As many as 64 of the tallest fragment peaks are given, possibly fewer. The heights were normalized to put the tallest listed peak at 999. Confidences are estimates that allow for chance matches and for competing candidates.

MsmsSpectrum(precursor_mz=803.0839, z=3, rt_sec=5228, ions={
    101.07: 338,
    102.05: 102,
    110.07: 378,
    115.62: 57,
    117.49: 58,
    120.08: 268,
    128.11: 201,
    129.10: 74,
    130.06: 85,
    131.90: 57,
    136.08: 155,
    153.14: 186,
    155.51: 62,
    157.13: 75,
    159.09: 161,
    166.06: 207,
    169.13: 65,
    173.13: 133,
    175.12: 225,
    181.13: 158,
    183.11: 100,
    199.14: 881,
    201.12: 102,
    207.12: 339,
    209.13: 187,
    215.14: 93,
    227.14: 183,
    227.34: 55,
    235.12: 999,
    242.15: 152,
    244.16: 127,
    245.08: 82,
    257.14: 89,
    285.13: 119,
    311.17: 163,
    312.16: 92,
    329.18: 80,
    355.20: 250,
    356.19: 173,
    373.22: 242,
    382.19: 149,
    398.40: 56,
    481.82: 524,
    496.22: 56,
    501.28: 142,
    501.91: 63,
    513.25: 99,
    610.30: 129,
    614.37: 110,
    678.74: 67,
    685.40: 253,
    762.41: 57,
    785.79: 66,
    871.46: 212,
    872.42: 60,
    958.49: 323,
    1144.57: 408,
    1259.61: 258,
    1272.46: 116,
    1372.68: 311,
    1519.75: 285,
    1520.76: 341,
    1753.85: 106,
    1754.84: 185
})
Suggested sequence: [Acetyl]-ALQVTVPHFLDWSGEALQPTR
How sure: 0.99
PTMs: acetylation on the N-terminus
Molecular formula: C110H167N29O32
Calculated monoisotopic mass: 2406.2332 Da
Precursor mass error: -1.4 ppm
Cleavages seen: 14 of 20
Protein match: BPI fold-containing family B member 2 (BPIFB2, Q8N4F0)
Residues: 48-68
Organism: Homo sapiens
Residues the ladder does not order: A1-L2, V4-V6, P7-H8, G14-E15, P19-T20
Peak labels: [(235.12, "int(PH)"), (199.14, "a2"), (1144.57, "y10"), (110.07, "imm. H"), (1520.76, "y13 13C"), (207.12, "int(PH-CO)"), (101.07, "imm. Q"), (958.49, "y9"), (1372.68, "y12"), (1519.75, "y13"), (120.08, "imm. F"), (1259.61, "y11"), (685.40, "y6"), (355.20, "b3"), (373.22, "y3"), (175.12, "y1"), (871.46, "y8"), (209.13, "b2-H2O"), (1754.84, "y15 13C"), (227.14, "b2"), (356.19, "y3-NH3"), (311.17, "int(QVT-H2O)"), (159.09, "imm. W"), (242.15, "int(LQ)"), (382.19, "int(PHF)"), (501.28, "y4"), (173.13, "int(VT-CO)"), (610.30, "int(PHFLD)"), (285.13, "int(HF)"), (614.37, "y5"), (1753.85, "y15"), (102.05, "imm. E"), (201.12, "int(VT)"), (183.11, "int(VT-H2O)"), (513.25, "int(HFLD)"), (257.14, "int(HF-CO)"), (329.18, "int(QVT)")]

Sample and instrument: The sample is from Homo sapiens. Proteins were proteolysed with trypsin. The method of fragmentation was HCD.